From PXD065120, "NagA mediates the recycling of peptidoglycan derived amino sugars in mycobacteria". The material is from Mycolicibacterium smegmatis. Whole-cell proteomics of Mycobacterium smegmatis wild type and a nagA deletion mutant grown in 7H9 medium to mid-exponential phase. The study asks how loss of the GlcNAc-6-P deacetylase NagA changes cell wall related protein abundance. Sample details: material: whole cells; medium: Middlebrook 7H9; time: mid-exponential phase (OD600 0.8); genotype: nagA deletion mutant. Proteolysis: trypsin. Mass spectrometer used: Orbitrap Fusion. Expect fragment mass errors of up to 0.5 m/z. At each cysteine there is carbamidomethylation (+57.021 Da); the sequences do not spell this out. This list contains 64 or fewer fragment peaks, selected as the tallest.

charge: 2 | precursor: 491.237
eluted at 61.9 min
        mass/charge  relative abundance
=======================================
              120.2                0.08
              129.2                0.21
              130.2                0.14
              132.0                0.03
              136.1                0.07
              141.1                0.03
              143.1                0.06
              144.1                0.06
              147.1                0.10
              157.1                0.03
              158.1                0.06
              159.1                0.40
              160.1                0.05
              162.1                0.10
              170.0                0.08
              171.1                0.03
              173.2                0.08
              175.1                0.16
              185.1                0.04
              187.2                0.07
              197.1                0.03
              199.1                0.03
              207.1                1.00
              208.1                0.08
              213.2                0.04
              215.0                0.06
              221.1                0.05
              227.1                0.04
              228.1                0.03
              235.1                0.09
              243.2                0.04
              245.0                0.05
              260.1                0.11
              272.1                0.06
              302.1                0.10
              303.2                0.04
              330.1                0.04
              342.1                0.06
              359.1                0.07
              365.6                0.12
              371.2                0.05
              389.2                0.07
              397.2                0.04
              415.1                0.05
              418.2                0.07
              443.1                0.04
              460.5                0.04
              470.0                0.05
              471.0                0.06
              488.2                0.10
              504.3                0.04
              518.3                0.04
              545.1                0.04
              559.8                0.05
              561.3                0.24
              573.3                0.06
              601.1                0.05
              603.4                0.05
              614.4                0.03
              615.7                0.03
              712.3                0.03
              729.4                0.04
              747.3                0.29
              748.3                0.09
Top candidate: SFWGDELK
Conf.: 99%
Other possibilities: none
Mods: none | Elemental formula: C46H64N10O14 | Intensity explained: 49% | Backbone bonds with an ion: 6 of 7 | From protein: Coa-transferase (Alpha subunit) (MSMEI_5841, I7GFY8) | Residues: 131-138
Interpreted peaks:
y1-H2O	129.2
y1	147.1
imm. W	159.1
a2	207.1
b2	235.1
y2-NH3	243.2
y2	260.1
y3-H2O	371.2
y3	389.2
y4	504.3
y5	561.3
y6-H2O	729.4
y6	747.3
y6 M+1	748.3